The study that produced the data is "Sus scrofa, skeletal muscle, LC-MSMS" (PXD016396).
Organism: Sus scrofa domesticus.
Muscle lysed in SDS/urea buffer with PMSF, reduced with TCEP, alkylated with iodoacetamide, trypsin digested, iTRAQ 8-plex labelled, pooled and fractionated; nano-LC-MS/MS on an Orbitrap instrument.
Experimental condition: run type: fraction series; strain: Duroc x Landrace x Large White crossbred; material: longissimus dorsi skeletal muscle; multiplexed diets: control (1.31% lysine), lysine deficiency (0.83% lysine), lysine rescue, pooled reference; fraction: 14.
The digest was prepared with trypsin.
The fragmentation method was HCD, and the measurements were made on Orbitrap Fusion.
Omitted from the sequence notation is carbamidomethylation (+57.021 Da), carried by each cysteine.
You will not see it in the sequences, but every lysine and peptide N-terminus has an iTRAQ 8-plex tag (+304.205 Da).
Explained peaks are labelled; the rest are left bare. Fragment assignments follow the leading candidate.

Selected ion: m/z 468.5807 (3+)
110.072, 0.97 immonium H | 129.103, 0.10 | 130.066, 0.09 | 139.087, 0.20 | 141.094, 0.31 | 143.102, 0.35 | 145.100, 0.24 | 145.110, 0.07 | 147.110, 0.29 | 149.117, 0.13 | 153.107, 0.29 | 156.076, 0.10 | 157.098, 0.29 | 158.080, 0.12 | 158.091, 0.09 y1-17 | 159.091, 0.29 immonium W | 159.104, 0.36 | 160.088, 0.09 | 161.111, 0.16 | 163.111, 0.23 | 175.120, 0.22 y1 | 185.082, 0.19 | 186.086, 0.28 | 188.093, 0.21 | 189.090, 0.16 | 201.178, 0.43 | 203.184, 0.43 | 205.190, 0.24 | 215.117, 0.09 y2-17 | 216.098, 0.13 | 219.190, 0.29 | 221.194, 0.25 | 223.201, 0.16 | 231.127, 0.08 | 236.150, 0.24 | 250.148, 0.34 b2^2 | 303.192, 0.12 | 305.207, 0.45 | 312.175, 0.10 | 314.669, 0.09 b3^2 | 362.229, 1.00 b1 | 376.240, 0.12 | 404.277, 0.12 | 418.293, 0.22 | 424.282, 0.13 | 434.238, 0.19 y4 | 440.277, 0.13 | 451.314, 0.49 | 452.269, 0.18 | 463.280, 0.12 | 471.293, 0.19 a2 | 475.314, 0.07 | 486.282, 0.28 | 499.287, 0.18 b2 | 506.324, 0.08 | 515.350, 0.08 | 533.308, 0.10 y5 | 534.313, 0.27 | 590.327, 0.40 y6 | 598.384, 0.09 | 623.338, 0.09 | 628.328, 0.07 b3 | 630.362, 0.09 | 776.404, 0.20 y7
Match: GHEWGVTTGR
Certainty: near certain
Molecular formula: C54[13C]7H94N19[15N]O18
Calculated mass: 1402.7260 Da
Error: -4.1 ppm
Share of listed intensity explained: 31%
Observed mass: 1402.720 Da